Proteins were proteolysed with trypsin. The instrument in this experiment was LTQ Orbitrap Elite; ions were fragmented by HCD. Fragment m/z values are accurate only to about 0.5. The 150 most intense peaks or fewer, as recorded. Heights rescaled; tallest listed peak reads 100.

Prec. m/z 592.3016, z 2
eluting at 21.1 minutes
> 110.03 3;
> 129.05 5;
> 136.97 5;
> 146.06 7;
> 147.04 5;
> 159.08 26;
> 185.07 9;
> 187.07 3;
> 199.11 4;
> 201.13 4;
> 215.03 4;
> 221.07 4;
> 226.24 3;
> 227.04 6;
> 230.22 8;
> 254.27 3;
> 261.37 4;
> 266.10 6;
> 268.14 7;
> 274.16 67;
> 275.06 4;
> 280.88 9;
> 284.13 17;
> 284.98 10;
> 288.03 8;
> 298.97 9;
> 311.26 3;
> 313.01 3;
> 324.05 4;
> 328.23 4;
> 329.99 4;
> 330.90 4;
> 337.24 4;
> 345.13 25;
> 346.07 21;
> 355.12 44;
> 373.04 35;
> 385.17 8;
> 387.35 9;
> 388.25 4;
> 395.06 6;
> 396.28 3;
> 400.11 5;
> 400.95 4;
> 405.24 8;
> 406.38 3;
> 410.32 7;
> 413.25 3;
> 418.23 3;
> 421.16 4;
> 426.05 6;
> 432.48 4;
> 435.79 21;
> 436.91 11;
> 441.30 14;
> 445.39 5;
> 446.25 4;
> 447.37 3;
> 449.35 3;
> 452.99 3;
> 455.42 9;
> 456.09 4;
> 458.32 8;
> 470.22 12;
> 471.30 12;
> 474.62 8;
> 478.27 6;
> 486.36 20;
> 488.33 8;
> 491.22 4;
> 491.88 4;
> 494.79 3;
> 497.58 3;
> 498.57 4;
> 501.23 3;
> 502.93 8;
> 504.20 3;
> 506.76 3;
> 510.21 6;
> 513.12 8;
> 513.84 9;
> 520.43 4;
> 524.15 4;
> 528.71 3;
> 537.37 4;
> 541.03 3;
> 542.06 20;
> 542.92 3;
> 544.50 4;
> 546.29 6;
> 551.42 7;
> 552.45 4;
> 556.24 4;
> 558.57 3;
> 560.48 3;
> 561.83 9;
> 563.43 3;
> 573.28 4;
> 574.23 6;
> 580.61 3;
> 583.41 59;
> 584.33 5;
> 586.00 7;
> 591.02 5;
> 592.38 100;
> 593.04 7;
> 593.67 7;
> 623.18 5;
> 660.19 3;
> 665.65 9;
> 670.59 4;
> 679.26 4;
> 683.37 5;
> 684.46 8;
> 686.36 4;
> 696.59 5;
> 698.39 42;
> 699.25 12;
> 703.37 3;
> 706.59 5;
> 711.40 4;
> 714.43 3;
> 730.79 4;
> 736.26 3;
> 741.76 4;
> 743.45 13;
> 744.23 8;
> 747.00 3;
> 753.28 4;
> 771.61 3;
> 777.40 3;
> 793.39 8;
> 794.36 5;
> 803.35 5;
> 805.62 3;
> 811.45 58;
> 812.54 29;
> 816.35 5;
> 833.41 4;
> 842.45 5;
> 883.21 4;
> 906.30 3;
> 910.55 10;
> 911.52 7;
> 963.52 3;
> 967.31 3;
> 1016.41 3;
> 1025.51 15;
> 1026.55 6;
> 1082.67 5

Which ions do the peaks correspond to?
- y2, 284.13
- y3, 413.25
- y4, 470.22
- y6, 698.39
- y7, 811.45
- y8, 910.55
- y9, 1025.51
- y10^2, 542.06
- b2, 159.08
- b3, 274.16
- b4, 373.04
- b5, 486.36
- b7, 714.43
- y2-18, 266.10
- y7-18, 793.39
- b4-18, 355.12
- a5, 458.32
- a8, 743.45
- imm H, 110.03
- y6 isotope, 699.25
- y7 isotope, 812.54
- y8 isotope, 911.52
- y9 isotope, 1026.55

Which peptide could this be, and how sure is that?
TGDVLDLGEHK
Est. probability: 99%
Also possible: none in contention

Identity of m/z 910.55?
m/z 910.55 corresponds to y8, i.e. the last 8 residues (VLDLGEHK), charge 1+.

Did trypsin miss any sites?
No.

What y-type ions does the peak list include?
y2, y3, y4, y6, y7, y8, y9 and y10.

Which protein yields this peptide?
Beta-lactamase domain protein (Ccel_0321, B8I5P1, Ruminiclostridium cellulolyticum), residues 124 to 134.